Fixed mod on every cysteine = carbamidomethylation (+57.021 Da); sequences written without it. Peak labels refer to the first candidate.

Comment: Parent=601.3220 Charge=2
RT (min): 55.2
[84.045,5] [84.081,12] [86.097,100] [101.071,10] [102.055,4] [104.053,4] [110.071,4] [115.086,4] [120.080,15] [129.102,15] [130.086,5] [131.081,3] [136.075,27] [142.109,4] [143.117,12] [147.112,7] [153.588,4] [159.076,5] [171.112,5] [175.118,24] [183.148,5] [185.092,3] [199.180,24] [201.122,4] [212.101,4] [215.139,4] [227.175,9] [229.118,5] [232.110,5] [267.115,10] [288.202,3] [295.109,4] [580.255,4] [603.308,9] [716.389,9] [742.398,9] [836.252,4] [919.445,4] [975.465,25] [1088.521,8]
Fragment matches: 175.118 = y1 +R, 603.308 = y5, 716.389 = y6 +L, 975.465 = y9 +GSD, 227.175 = b2 +IL, 199.180 = a2, 143.117 = internal LG-28, 171.112 = internal LG, 201.122 = internal DL-28, 229.118 = internal DL, 84.045 = imm E-18, 86.097 = imm L/I, 102.055 = imm E
What it could be:
1) ILGSDLGEIER (0.90)
Chemical formula: C51H88N14O19
Theoretical neutral mass: 1200.6350 Da
Precursor error: -4.6 ppm
Explained intensity: 56%
Bonds covered: 4 of 10
From protein: Copper/silver efflux system, membrane component (cusA, A0A0K2GEE0)
Residues: 685-695
Species: Nitrospira moscoviensis

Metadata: The sample originates from Nitrospira moscoviensis. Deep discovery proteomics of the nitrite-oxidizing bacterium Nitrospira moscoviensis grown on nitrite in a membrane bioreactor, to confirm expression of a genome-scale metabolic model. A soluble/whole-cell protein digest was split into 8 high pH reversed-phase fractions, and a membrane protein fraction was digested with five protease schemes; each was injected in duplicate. Enzyme used for proteolysis: trypsin. MS instrument: Q Exactive.